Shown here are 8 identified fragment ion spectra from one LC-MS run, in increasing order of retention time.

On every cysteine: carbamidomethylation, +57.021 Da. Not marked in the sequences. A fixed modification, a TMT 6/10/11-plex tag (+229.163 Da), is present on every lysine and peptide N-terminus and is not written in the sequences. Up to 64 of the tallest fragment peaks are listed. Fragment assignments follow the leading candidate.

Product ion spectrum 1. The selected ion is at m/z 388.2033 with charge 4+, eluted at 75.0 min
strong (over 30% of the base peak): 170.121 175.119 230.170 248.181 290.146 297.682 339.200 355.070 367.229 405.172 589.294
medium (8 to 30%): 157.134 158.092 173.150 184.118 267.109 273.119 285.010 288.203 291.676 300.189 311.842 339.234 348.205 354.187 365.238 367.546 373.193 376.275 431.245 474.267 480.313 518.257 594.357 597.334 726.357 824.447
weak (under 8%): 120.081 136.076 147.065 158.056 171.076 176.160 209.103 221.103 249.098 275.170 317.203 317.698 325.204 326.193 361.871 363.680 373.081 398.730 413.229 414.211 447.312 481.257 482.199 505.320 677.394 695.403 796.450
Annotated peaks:
y1	175.119
y2	290.146
y3	405.172
y4	518.257
y5	589.294
y6	726.357
y6²⁺	363.680
b1	367.229
b1²⁺	184.118
b2	480.313
b3	594.357
b3²⁺	297.682
b4	695.403
b4²⁺	348.205
b5	824.447
b6²⁺	481.257
y1-NH3	158.092
y2-NH3	273.119
b4-H2O	677.394
b4-H2O²⁺	339.200
a1	339.234
a5	796.450
int. HA	209.103
int. EH-H2O	249.098
int. EH	267.109
int. NTEH	482.199
cleaved tag	230.170
Leading candidate: HLNTEHALDDR (prob. 99%)
Share of listed intensity explained: 64%
From protein: Forkhead box protein P4 (FOXP4, Q8IVH2)
Order not shown by the fragments: none

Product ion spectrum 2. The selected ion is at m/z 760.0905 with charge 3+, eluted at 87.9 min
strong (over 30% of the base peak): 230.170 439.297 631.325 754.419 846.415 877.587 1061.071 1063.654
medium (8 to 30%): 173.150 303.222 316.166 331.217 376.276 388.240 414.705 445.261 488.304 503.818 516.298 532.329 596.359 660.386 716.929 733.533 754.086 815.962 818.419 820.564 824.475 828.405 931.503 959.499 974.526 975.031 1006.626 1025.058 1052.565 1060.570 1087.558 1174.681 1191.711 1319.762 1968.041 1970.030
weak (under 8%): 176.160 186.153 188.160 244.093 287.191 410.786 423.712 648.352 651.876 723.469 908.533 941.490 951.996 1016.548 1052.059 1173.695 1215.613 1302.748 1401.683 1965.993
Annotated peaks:
y1	376.276
y2	733.533
y3	820.564
y3²⁺	410.786
y4	877.587
y4²⁺	439.297
y5	1006.626
y5²⁺	503.818
y6	1063.654
y6²⁺	532.329
y7	1191.711
y7²⁺	596.359
y8	1319.762
y8²⁺	660.386
y9²⁺	716.929
y11²⁺	824.475
y15²⁺	974.526
b1	331.217
b2	388.240
b3	445.261
b4	516.298
b5	631.325
b7	846.415
b8	959.499
b9	1087.558
b10	1215.613
b12	1401.683
b15²⁺	951.996
y7-H2O	1173.695
y7-NH3	1174.681
y8-NH3	1302.748
y8-NH3²⁺	651.876
y11-NH3²⁺	815.962
b7-H2O	828.405
b8-H2O	941.490
a1	303.222
a4	488.304
a7	818.419
a8	931.503
p-H2O³⁺	754.086
p-NH3³⁺	754.419
int. DQ	244.093
cleaved tag	230.170
y15²⁺+i	975.031
Leading candidate: TGGADQSLQQGEGSKK (prob. 99%)
Share of listed intensity explained: 81%
From protein: Signal recognition particle 19 kDa protein (SRP19, P09132)
Order not shown by the fragments: Q6-S7

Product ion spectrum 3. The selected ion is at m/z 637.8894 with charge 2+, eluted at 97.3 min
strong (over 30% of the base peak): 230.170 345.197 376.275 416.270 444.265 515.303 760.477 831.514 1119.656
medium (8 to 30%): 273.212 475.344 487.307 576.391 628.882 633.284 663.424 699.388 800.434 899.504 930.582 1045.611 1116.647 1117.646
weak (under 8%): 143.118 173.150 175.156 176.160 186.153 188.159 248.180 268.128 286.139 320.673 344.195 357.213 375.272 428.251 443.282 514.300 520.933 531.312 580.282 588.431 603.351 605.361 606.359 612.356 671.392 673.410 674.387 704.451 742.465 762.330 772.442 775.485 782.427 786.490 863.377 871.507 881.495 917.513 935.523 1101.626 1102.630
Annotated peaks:
y1	376.275
y2	475.344
y3	576.391
y4	663.424
y5	760.477
y6	831.514
y7	930.582
b1	345.197
b2	444.265
b3	515.303
b4	612.356
b5	699.388
b6	800.434
b7	899.504
y5-H2O	742.465
b6-H2O	782.427
b7-H2O	881.495
a2	416.270
a3	487.307
a5	671.392
a6	772.442
a7	871.507
p-H2O²⁺	628.882
int. PST-H2O	268.128
int. PST	286.139
cleaved tag	230.170
Leading candidate: DVAPSTVK (prob. 99%)
Share of listed intensity explained: 76%
From protein: Microtubule-associated protein 4 (MAP4, P27816)
Order not shown by the fragments: none

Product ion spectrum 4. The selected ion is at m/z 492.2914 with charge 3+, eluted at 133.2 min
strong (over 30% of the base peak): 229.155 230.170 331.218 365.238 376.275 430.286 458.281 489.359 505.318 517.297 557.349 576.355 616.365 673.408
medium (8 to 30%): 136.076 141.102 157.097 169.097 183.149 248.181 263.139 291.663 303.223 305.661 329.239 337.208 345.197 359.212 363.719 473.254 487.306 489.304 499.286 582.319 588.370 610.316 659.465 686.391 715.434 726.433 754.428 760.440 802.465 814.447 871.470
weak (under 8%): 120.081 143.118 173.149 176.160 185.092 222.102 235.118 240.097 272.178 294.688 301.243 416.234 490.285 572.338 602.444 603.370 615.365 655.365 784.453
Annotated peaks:
y1	376.275
y2	505.318
y3	576.355
y4	673.408
y4²⁺	337.208
y5	760.440
b1	331.218
b2	517.297
b3	616.365
b4	715.434
b5	802.465
y2-H2O	487.306
b2-H2O	499.286
b5-H2O	784.453
a1	303.223
a2	489.304
a3	588.370
int. PA-CO	141.102
int. SP-CO	157.097
int. PA	169.097
int. SP	185.092
cleaved tag	230.170
Leading candidate: TWVVSPAEK (prob. 99%)
Share of listed intensity explained: 56%
From protein: Epidermal growth factor receptor substrate 15 (EPS15, P42566)
Order not shown by the fragments: none
Another precursor seems to contribute: EVVEQGLLK (3+, m/z 491.64): b2 458.281, y2 489.359, b3 557.349, y3 602.444, y4 659.465, b4 686.391, b5 814.447, b6 871.470

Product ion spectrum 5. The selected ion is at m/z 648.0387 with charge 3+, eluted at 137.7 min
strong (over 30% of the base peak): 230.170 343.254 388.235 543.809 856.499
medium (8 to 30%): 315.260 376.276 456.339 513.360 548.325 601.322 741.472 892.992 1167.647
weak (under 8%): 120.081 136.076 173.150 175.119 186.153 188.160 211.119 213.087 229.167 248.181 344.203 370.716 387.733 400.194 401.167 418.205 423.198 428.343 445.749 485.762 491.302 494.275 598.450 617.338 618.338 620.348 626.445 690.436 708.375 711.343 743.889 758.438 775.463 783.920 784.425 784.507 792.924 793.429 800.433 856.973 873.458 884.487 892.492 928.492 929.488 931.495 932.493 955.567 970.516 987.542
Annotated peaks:
y1	376.276
y2	491.302
y3	548.325
y5	775.463
y5²⁺	388.235
y6²⁺	445.749
y7	987.542
y7²⁺	494.275
y8²⁺	543.809
y9²⁺	601.322
y12²⁺	743.889
y13²⁺	800.433
b1	343.254
b2	456.339
b3	513.360
b4	626.445
b5	741.472
b6	856.499
b7	955.567
b9	1167.647
b13²⁺	783.920
y4-NH3²⁺	344.203
y5-NH3	758.438
y6-NH3	873.458
y7-NH3	970.516
y7-NH3²⁺	485.762
a1	315.260
a2	428.343
a4	598.450
int. PD	213.087
int. DARG	400.194
int. GIDD	401.167
cleaved tag	230.170
b13²⁺+i	784.425
Leading candidate: LIGIDDVPDARGDK (prob. 99%)
Share of listed intensity explained: 82%
From protein: Disabled homolog 2 (DAB2, P98082)
Order not shown by the fragments: A10-R11

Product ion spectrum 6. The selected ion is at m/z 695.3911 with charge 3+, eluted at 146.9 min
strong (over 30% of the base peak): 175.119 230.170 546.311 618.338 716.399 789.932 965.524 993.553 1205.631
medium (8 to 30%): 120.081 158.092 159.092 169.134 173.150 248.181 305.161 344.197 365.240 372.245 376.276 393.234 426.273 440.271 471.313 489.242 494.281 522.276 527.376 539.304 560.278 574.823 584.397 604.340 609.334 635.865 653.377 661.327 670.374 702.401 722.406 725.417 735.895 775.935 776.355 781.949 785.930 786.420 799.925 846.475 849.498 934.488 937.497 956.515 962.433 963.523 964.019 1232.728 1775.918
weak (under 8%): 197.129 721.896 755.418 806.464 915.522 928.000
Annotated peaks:
y1	175.119
y5	653.377
y7	849.498
y9	993.553
y11	1205.631
y12²⁺	781.949
b1	393.234
b2	522.276
b3²⁺	440.271
b5²⁺	546.311
b6²⁺	574.823
b7²⁺	618.338
b9²⁺	716.399
b10²⁺	789.932
b11²⁺	846.475
y1-NH3	158.092
y2-NH3	305.161
b7-H2O²⁺	609.334
a1	365.240
a2	494.281
int. PV-CO	169.134
int. PV	197.129
int. PVF	344.197
immonium F	120.081
cleaved tag	230.170
Leading candidate: YEKPDGSPVFIAFR (prob. 99%)
Share of listed intensity explained: 57%
From protein: CD166 antigen (ALCAM, Q13740)
Order not shown by the fragments: P4-D5, P8-V9, A12-F13

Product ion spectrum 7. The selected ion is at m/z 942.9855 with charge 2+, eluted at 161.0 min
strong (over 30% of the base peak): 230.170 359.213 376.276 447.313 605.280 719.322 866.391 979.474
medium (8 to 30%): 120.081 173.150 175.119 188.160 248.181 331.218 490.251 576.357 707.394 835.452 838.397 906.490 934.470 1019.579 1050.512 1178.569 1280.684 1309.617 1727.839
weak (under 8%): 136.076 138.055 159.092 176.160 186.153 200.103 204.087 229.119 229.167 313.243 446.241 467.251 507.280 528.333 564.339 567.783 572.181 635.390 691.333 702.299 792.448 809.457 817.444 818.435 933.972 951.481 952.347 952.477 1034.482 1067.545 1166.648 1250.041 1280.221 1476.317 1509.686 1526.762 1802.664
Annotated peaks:
y1	376.276
y2	447.313
y3	576.357
y4	707.394
y5	835.452
y6	906.490
y7	1019.579
y8	1166.648
y9	1280.684
y11	1526.762
b1	359.213
b2	490.251
b3	605.280
b4	719.322
b5	866.391
b6	979.474
b7	1050.512
b8	1178.569
b9	1309.617
b11	1509.686
y5-H2O	817.444
y5-NH3	818.435
b4-NH3	702.299
a1	331.218
a5	838.397
a6	951.481
p-H2O²⁺	933.972
p-NH3²⁺	934.470
int. AQ	200.103
int. NFLA	446.241
immonium F	120.081
cleaved tag	230.170
Leading candidate: EMDNFLAQMEAK (prob. 99%)
Share of listed intensity explained: 82%
From protein: DnaJ homolog subfamily C member 9 (DNAJC9, Q8WXX5)
Order not shown by the fragments: none

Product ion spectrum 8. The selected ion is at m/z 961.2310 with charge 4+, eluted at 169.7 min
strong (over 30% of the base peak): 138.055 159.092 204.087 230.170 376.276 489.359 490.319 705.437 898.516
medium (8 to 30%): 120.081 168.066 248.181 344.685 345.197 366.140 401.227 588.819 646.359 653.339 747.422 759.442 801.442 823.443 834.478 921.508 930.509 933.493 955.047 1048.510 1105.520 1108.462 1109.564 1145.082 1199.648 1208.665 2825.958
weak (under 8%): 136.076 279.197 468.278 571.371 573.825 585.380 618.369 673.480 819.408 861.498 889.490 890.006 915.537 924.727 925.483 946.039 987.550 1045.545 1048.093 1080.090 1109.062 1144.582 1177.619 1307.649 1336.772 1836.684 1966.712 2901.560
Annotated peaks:
y1	376.276
y2	490.319
y4	747.422
y6	933.493
y7	1048.510
b1	345.197
b4	646.359
b5	759.442
b12²⁺	823.443
b14²⁺	930.509
b16²⁺	1080.090
b14-H2O²⁺	921.508
a4	618.369
immonium W	159.092
cleaved tag	230.170
Leading candidate: DSTLIM[Oxidation]QLLRDNLTLWTSDM[Oxidation]QGDGEEQNK (prob. 90%)
Share of listed intensity explained: 38%
From protein: 14-3-3 protein epsilon (YWHAE, P62258)
Order not shown by the fragments: S2-L4, M6-N12, L13-T14, L15-W16, T17-G22, G24-E25, E26-Q27

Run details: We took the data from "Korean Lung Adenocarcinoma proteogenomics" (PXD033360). Organism: Homo sapiens. The sample: material: lung tissue; clinical group: never-smoker lung adenocarcinoma without EGFR or ALK alteration; extract: tryptic peptides, high-pH reversed-phase fraction, global proteome; fraction: 10. Digestion: trypsin. Precursors were fragmented using HCD; instrument: Q Exactive.